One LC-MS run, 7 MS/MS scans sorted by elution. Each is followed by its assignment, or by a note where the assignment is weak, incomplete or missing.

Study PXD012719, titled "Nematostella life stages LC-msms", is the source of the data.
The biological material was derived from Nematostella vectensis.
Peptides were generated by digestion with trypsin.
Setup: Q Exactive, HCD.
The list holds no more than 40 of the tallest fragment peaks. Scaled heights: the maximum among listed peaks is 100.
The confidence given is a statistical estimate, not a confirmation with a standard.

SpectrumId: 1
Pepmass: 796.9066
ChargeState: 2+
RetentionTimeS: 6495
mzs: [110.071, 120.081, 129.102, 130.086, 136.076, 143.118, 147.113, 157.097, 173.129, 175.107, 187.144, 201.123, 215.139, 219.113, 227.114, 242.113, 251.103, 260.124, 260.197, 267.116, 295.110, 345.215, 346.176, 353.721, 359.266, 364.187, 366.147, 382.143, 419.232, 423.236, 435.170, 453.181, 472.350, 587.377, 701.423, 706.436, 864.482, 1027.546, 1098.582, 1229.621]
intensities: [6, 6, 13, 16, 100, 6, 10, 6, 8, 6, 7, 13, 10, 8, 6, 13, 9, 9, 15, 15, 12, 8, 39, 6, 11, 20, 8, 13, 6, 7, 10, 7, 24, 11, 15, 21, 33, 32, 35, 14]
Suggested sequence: LSYMAYYNN[Deamidated]LVLK
Posterior probability: 0.95
Intensity explained: 77%
Bond coverage: 11 of 12
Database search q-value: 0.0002
Source protein: Vitellogenin (NEMVEDRAFT_v1g205229, A7S177)
Assigned peaks: 136.08 -> Imm-Y; 346.18 -> b3-H2O; 1098.58 -> y9; 864.48 -> y7; 1027.55 -> y8; 472.35 -> y4; 364.19 -> b3; 130.09 -> y1-NH3; 260.20 -> y2; 701.42 -> y6; 267.12 -> internal YM-CO; 1229.62 -> y10; 129.10 -> y1-H2O; 382.14 -> internal SYM; 201.12 -> b2; 295.11 -> internal YM; 587.38 -> y5; 359.27 -> y3; 147.11 -> y1; 251.10 -> internal SY; 173.13 -> a2; 366.15 -> internal YMA; 453.18 -> internal SYMA

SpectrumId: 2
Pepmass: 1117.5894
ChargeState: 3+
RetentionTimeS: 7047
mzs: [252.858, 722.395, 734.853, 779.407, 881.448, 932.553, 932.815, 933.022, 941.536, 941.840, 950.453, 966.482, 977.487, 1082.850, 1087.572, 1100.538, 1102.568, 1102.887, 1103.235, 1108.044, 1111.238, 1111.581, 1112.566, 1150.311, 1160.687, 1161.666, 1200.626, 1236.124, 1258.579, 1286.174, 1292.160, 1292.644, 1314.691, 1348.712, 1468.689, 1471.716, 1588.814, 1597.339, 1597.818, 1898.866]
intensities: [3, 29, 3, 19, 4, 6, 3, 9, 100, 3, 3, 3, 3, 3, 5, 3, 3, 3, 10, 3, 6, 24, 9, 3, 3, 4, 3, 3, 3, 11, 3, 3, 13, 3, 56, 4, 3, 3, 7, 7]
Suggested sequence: RHISLDIPRLHLTTIDPIC[Carbamidomethyl]FGDAFTGVER via the M+1 peak
Posterior probability: 0.60
Assigned peaks: 941.54 -> b16++; 1468.69 -> y13; 722.40 -> b6; 1111.58 -> prec-NH3+++; 779.41 -> y7; 1314.69 -> y23++; 1286.17 -> b22++; 933.02 -> b16-NH3++; 1898.87 -> y17; 1111.24 -> prec-H2O+++; 1200.63 -> y21-H2O++; 1597.34 -> y28++; 1588.81 -> y28-NH3++; 734.85 -> y13++

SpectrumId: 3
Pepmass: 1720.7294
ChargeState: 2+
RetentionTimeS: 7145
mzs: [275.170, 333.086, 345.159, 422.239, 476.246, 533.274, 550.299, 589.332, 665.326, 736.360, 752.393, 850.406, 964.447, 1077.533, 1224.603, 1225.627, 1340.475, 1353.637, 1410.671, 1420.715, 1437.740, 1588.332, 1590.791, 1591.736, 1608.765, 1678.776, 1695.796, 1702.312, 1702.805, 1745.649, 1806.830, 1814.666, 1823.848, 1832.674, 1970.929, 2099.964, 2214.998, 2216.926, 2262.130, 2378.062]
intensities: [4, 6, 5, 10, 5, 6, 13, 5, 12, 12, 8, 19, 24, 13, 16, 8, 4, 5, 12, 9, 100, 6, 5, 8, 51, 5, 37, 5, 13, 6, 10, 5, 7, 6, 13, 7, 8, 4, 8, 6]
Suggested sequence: GLC[Carbamidomethyl]GDMN[Deamidated]GEQYDEFQSPTGEFLNNADQFQK
Posterior probability: 0.65
Runners-up: GLC[Carbamidomethyl]GDMNGEQYDEFQSPTGEFLNNADQFQK via the M+1 peak 0.15; GLC[Carbamidomethyl]GDMNGEQ[Deamidated]YDEFQSPTGEFLNNADQFQK 0.05
Source protein: Vitellogenin (NEMVEDRAFT_v1g205229, A7S177)
Assigned peaks for the first candidate: 1608.77 -> y14; 1695.80 -> y15; 964.45 -> y8; 850.41 -> y7; 1224.60 -> y10; 1077.53 -> y9; 550.30 -> y4; 1970.93 -> y17; 1410.67 -> y12; 665.33 -> y5; 736.36 -> y6; 1806.83 -> y16-NH3; 422.24 -> y3; 1591.74 -> y14-NH3; 2215.00 -> y19; 2099.96 -> y18; 1823.85 -> y16; 333.09 -> internal C[Carbamidomethyl]GD; 533.27 -> y4-NH3; 2378.06 -> y20; 1745.65 -> b15; 1832.67 -> b16; 1814.67 -> b16-H2O; 1353.64 -> y11; 1678.78 -> y15-NH3; 275.17 -> y2

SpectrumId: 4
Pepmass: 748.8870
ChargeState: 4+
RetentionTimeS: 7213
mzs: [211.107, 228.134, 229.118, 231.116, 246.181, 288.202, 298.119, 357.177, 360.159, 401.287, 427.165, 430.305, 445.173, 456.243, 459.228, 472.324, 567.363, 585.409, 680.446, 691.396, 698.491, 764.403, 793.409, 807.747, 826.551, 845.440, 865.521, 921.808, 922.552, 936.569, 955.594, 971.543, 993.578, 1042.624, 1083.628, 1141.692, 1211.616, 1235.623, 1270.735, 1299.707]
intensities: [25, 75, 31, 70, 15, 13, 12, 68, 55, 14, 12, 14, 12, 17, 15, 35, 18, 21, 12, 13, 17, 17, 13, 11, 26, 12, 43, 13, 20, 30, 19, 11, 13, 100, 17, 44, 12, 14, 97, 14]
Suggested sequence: MVEVLAEEAH[Carbamidomethyl]VVTPMSEFAGQIHAIVK
Posterior probability: 0.30
Runners-up: MVEVLAE[Carbamidomethyl]EAHVVTPMSEFAGQIHAIVK 0.05; MVEVLAEE[Carbamidomethyl]AHVVTPMSEFAGQIHAIVK 0.05
The doubt is over which residue is modified.
Assigned peaks for the first candidate: 231.12 -> b2; 360.16 -> b3; 865.52 -> y8; 936.57 -> y9; 567.36 -> y5; 1083.63 -> y10; 764.40 -> y14++; 246.18 -> y2; 459.23 -> b4; 430.31 -> y4; 1299.71 -> y12; 845.44 -> y23+++; 680.45 -> y6; 445.17 -> internal PMSE; 807.75 -> y22+++

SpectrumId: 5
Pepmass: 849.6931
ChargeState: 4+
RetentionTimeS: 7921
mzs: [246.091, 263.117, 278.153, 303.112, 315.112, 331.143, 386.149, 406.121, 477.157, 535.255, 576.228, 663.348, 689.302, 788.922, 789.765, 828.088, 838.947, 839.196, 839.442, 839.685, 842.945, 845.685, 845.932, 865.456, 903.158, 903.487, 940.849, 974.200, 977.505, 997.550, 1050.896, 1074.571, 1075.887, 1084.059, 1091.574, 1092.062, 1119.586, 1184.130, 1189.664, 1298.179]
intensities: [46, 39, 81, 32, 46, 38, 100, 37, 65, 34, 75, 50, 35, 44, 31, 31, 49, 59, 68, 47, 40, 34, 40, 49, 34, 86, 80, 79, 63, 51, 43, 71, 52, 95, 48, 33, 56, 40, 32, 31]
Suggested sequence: [Carbamyl]-MAC[Carbamidomethyl]AVLLLDKAPTFHHMQVLVNTVKQEMK
Posterior probability: 0.90
Intensity explained: 58%
Bond coverage: 15 of 28
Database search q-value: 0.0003
Source protein: Vitellogenin (NEMVEDRAFT_v1g205229, A7S177)
Assigned peaks: 1084.06 -> y18++; 903.49 -> y23+++ iso1; 278.15 -> y2; 940.85 -> y24+++; 576.23 -> b5; 1074.57 -> y28+++; 477.16 -> b4; 977.51 -> y8; 1119.59 -> y19++; 997.55 -> y26+++; 663.35 -> y5; 865.46 -> y22+++; 246.09 -> b2; 1050.90 -> y27+++; 842.95 -> y14++; 331.14 -> internal C[Carbamidomethyl]AV; 406.12 -> b3; 689.30 -> b6; 903.16 -> y23+++; 535.26 -> y4; 1189.66 -> y10; 303.11 -> internal AC[Carbamidomethyl]A

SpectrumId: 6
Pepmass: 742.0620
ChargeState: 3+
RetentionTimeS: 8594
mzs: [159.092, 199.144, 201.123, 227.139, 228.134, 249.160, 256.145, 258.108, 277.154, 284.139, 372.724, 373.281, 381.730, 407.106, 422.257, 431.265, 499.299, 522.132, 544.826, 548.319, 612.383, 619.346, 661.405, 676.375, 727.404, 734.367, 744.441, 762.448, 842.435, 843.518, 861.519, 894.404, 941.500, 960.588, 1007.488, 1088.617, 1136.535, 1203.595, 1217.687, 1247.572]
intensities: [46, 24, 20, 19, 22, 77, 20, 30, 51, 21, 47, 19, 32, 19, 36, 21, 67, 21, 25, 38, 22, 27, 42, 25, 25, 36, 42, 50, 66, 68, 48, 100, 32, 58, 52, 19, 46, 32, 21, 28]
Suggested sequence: [Delta:H(2)C(2)]-VTLAHLTVVQELC[Carbamidomethyl]DMDLLK
Posterior probability: 0.50
Assigned peaks: 894.40 -> y7; 960.59 -> b9; 1007.49 -> y8; 762.45 -> b7; 861.52 -> b8; 372.72 -> b7-H2O++; 1136.54 -> y9; 661.41 -> b6; 744.44 -> b7-H2O; 548.32 -> b5; 422.26 -> b8-H2O++; 381.73 -> b7++; 258.11 -> internal QE; 1247.57 -> y10-NH3; 619.35 -> y5; 544.83 -> b10++; 199.14 -> a2; 228.13 -> internal VQ; 522.13 -> internal C[Carbamidomethyl]DMD; 431.27 -> b8++; 1217.69 -> b11; 201.12 -> internal TV; 227.14 -> b2; 373.28 -> y3; 407.11 -> internal C[Carbamidomethyl]DM

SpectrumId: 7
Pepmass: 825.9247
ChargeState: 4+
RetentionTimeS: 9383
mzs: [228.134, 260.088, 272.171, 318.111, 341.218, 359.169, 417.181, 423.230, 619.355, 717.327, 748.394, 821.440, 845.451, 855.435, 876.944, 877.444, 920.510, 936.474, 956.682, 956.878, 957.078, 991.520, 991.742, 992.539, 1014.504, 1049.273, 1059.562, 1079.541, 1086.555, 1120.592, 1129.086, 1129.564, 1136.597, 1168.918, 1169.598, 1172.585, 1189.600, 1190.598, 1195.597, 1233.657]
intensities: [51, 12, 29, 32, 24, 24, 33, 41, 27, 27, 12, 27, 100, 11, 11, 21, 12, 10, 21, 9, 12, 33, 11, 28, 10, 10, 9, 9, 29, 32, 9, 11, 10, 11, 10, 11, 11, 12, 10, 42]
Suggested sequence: [Formyl]-LAIFSDKFQTGLDLEFNKM[Oxidation]NVPESFLPR
Posterior probability: 0.15
Runners-up: LAIFSDK[Formyl]FQTGLDLEFNKM[Oxidation]NVPESFLPR 0.05; LAIFSDKFQTGLDLEFNK[Formyl]M[Oxidation]NVPESFLPR 0.05
The doubt is over which residue is modified.
Assigned peaks for the first candidate: 845.45 -> y7; 423.23 -> y7++; 272.17 -> y2; 619.36 -> y5; 748.39 -> y6